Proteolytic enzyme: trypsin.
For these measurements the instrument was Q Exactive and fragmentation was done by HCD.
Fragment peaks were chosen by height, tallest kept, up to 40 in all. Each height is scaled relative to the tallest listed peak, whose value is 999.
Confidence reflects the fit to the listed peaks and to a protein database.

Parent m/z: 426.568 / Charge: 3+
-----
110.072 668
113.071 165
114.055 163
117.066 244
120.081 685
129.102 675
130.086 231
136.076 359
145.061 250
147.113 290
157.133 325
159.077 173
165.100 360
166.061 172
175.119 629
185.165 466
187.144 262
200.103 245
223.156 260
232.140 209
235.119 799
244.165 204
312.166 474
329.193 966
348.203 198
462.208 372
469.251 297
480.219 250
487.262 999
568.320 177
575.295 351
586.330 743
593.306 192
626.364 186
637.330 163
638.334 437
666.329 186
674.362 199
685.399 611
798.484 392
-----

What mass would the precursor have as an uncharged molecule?
1276.682 Da [(m/z − 1.00728) × 3].

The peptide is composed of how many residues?
Residue count: 13.

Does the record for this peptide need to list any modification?
No reportable modification.

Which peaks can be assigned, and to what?
Imm-H (110.072), a_2 (117.066), b_2 (145.061), internal GT (159.077), y_3(2+) (165.100), y_1 (175.119), y_2 (232.140), internal PH (235.119), y_3-17 (312.166), y_3 (329.193), internal PHI (348.203), b_5-18 (462.208), y_5-18 (469.251), b_5 (480.219), y_5 (487.262), y_6-18 (568.320), b_6-18 (575.295), y_6 (586.330), b_6 (593.306), b_7-18 (674.362), y_7 (685.399), y_8 (798.484)

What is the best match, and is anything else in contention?
SGTPHIVVGTPGR
Match probability: 99%

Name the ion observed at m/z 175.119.
m/z 175.119 is labelled y_1, which refers to the last residue (R), charge 1+.

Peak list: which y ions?
y1, y2, y3, y5, y6, y7 and y8.

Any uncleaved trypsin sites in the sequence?
None.

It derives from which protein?
ATP-dependent RNA helicase WM6 (Hel25E, Q27268), residues 160 to 172; the same sequence is also encoded elsewhere (other genes: 1).